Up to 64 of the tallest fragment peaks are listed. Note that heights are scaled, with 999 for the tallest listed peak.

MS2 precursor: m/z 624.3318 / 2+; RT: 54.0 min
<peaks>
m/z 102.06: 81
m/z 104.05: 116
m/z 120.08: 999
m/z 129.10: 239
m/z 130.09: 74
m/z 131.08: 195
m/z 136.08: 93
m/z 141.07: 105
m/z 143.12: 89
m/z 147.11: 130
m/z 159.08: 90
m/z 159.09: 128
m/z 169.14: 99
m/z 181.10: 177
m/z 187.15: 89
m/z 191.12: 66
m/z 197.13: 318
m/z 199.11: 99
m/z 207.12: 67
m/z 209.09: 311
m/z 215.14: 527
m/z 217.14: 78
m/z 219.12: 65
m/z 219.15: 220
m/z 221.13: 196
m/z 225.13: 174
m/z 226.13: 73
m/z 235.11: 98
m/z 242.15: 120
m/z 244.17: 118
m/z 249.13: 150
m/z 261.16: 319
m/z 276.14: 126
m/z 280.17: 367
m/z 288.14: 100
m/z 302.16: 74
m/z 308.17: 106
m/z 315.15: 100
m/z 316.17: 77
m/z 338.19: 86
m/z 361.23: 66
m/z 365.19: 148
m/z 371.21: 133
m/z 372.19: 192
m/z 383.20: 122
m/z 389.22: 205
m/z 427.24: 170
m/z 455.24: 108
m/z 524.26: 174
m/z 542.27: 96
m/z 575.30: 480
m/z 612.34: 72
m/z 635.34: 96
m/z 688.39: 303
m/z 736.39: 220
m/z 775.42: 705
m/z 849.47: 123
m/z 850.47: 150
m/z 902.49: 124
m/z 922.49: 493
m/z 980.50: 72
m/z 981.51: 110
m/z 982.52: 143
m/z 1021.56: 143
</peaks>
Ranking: {"EPVFSLWQNK": 0.99}
Chemical formula: C59H86N14O16; Error: +11.6 ppm; Matched intensity: 53%; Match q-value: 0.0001
Peaks accounted for: 147.11 -> y1; 261.16 -> y2; 389.22 -> y3; 575.30 -> y4; 688.39 -> y5; 775.42 -> y6; 922.49 -> y7; 1021.56 -> y8; 129.10 -> y1-H2O; 130.09 -> y1-NH3; 371.21 -> y3-H2O; 372.19 -> y3-NH3; 209.09 -> b2-H2O; 308.17 -> b3-H2O; 455.24 -> b4-H2O; 542.27 -> b5-H2O; 102.06 -> a1; 199.11 -> a2; 169.14 -> PV-CO internal; 197.13 -> PV internal; 207.12 -> FS-CO internal; 235.11 -> FS internal; 315.15 -> WQ internal; 120.08 -> F immonium; 159.09 -> W immonium

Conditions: Sample conditions: material: bacterial cells; medium: meat simulation medium; time: exponential growth phase. The enzyme used for digestion was trypsin. The spectra come from Q Exactive HF-X, and fragmentation was by HCD.